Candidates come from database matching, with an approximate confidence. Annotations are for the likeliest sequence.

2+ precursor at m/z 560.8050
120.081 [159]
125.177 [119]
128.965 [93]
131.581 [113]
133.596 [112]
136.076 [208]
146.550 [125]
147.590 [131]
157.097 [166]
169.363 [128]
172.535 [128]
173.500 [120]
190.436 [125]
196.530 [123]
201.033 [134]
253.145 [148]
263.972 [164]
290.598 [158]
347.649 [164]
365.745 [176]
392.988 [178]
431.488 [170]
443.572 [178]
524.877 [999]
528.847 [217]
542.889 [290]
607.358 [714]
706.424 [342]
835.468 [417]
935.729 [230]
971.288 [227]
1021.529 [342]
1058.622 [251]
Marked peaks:
m/z 607.358: y5
m/z 706.424: y6 +V
m/z 835.468: y7 +E
m/z 1021.529: y9 +GE
m/z 157.097: b2 +VG
m/z 136.076: Y immonium
Proposed peptide: VGEEVYGVLR [0.99]
Formula: C50H81N13O16
Theoretical neutral mass: 1119.5924 Da
Matched intensity: 30%
Bond coverage: 5 of 9
Protein match: O-succinylhomoserine sulfhydrylase (metZ, A0A2K8U740)
Protein positions: 246-255
Taxon: Candidatus Thiodictyon
Stretches of unproven order: Y6-R10

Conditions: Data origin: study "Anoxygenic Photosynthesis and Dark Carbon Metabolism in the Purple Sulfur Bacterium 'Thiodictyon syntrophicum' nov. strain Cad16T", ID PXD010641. organism=Candidatus Thiodictyon syntrophicum str. Cad16. Experimental condition: strain: Cad16T; genome: GCA_002813775.1; material: cells from in situ dialysis bag culture; medium: autotrophic Pfennig's medium II; setting: Lake Cadagno chemocline, in situ. Cleavage enzyme: trypsin. MS/MS on Q Exactive, fragmentation by HCD.